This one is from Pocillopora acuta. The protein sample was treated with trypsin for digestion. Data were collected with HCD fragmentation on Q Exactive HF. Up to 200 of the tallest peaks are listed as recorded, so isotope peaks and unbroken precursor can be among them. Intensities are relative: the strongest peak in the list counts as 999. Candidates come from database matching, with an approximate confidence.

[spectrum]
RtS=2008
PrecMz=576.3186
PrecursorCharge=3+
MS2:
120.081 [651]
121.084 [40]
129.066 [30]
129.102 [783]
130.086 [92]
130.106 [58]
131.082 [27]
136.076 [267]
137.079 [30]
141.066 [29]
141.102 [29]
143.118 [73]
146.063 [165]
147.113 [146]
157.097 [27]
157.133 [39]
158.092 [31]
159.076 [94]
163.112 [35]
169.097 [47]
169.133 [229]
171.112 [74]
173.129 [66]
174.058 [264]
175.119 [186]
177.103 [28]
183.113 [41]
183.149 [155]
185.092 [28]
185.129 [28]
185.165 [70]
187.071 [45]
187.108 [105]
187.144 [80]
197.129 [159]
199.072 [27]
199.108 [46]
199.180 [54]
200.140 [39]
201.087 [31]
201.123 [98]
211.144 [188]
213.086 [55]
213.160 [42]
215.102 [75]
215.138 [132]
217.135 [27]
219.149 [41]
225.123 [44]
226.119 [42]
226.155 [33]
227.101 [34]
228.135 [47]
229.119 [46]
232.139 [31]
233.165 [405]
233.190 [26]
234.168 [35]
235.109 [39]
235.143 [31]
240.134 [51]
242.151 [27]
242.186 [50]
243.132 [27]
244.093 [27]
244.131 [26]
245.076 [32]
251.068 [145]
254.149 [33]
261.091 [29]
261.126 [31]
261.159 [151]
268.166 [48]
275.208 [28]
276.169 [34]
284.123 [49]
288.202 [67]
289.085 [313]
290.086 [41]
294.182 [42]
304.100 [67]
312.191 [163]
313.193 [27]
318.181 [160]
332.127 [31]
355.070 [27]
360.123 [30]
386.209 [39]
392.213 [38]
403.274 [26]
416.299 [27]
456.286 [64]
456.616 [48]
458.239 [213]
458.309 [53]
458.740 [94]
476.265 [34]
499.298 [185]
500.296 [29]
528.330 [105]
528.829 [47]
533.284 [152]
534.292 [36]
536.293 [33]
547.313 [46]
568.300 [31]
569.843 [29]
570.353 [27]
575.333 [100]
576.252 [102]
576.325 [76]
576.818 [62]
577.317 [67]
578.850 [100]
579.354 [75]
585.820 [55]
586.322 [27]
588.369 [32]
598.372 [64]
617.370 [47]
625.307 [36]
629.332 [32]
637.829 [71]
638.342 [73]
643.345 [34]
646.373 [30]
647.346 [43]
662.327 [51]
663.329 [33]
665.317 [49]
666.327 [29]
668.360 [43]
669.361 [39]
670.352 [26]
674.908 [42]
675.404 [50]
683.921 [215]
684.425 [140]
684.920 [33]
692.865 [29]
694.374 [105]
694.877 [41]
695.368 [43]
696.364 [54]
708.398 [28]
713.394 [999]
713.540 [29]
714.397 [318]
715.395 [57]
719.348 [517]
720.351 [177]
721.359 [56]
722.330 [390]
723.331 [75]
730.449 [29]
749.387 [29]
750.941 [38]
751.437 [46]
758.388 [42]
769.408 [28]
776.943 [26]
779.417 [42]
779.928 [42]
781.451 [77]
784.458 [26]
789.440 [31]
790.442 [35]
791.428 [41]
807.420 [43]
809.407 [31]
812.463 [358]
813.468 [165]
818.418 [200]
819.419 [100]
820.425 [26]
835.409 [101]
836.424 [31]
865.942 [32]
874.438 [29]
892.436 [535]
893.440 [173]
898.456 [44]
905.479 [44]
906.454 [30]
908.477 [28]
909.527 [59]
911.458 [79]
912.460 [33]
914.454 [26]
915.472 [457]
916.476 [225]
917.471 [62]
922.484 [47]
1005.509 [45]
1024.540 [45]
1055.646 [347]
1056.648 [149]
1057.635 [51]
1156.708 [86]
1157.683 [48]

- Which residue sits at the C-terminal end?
  R, that is, arginine.

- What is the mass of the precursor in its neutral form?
  By the relation M = (m/z − 1.00728) × 3, M is 1725.934 Da.

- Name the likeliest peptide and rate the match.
  RTGAIVDVPVGEGMLGR 0.90

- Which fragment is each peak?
    713.394 b7
  719.348 y7
  915.472 y9
  812.463 b8
  714.397 b7 M+1
  916.476 y9 M+1
  458.239 y9^2
  818.418 y8
  175.119 y1
  499.298 b5
  720.351 y7 M+1
  813.468 b8 M+1
  533.284 y5
  819.419 y8 M+1
  458.740 y9^2 M+1
  598.372 b6
  715.395 b7 M+2
  721.359 y7 M+2
  696.364 b7-NH3
  662.327 y6
  534.292 y5 M+1
  476.265 y4
  254.149 internal-PVG
  663.329 y6 M+1
  158.092 b3^2
  232.139 y2
  244.093 internal-GEG
  242.151 internal-GAI
  820.425 y8 M+2